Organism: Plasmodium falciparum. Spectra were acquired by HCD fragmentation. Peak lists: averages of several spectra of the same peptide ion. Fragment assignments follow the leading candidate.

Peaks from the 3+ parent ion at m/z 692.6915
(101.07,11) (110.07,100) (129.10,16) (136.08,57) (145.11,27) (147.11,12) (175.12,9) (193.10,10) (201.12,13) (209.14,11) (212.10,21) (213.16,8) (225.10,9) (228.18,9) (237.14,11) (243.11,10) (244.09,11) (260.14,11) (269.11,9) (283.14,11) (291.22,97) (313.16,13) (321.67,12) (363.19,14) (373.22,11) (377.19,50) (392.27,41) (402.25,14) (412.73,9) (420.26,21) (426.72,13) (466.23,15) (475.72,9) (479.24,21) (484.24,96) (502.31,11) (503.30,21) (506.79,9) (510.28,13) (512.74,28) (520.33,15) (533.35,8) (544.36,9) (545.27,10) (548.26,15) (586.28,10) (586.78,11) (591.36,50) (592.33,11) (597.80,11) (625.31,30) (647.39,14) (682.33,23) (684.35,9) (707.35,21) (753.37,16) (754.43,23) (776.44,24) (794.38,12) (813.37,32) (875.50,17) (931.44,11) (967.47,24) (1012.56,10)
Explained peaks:
y1+ +K(+144.10)	291.22
y2+ +T	392.27
y3+ +Q	520.33
y4+ +A	591.36
y5+ +Y	754.43
b1+ +(+144.10)-D	260.14
b2+ +I	373.22
b3+ +H	510.28
b4+ +D	625.31
b4++	313.16
b5+ +Q	753.37
b5++	377.19
b6++ +V	426.72
b7+ +D	967.47
b7++	484.24
b9++ +IN	597.80
y3-H2O+	502.31
y3-NH3+	503.30
b7-NH3++	475.72
int. NQ	243.11
int. DQ	244.09
immonium Q	101.07
immonium H	110.07
immonium Y	136.08
intact tag	145.11
Plausible peptides:
#1 (+144.10)-DIHDQVDINQYAQTK(+144.10) [almost certain, 99%]
Modified residues: an iTRAQ 4-plex tag on the N-terminus and an iTRAQ 4-plex tag on K15; Stretches of unproven order: I8-N9